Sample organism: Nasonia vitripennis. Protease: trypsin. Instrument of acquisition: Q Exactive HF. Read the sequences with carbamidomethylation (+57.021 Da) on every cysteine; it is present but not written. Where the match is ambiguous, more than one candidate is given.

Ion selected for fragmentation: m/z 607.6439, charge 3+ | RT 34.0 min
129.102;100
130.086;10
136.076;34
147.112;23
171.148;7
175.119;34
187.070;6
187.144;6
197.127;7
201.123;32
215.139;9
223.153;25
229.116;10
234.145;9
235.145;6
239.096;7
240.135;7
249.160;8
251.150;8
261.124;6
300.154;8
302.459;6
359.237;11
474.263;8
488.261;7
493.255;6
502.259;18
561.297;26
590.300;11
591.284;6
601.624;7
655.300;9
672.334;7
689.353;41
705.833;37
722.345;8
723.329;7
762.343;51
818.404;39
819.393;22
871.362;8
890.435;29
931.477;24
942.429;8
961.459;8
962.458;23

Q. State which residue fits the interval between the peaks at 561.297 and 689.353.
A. The gap equals 128.056 and corresponds to glutamine (Q), which has a residue mass of 128.059.

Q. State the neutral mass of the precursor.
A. 1819.910 Da; that is (m/z − 1.00728) times 3.

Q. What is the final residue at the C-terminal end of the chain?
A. Arginine, R.

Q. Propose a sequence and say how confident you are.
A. FREEAEKLEQSDALR (0.99)

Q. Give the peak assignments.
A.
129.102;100 [none]
130.086;10 [none]
136.076;34 [none]
147.112;23 [none]
171.148;7 [none]
175.119;34 [y1]
187.070;6 [none]
187.144;6 [none]
197.127;7 [none]
201.123;32 [none]
215.139;9 [none]
223.153;25 [none]
229.116;10 [none]
234.145;9 [none]
235.145;6 [none]
239.096;7 [none]
240.135;7 [none]
249.160;8 [none]
251.150;8 [none]
261.124;6 [none]
300.154;8 [internal DAL]
302.459;6 [none]
359.237;11 [y3]
474.263;8 [y4]
488.261;7 [none]
493.255;6 [b8-18^2]
502.259;18 [b8^2]
561.297;26 [y5]
590.300;11 [none]
591.284;6 [none]
601.624;7 [none]
655.300;9 [none]
672.334;7 [y6-17]
689.353;41 [y6]
705.833;37 [none]
722.345;8 [none]
723.329;7 [b12-17^2]
762.343;51 [b6]
818.404;39 [y7]
819.393;22 [none]
871.362;8 [none]
890.435;29 [b7]
931.477;24 [y8]
942.429;8 [none]
961.459;8 [none]
962.458;23 [none]

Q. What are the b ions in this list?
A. b6, b7 and b8.

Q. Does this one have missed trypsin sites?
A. 2, namely after R2 and K7.

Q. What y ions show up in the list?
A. y1, y3, y4, y5, y6, y7 and y8.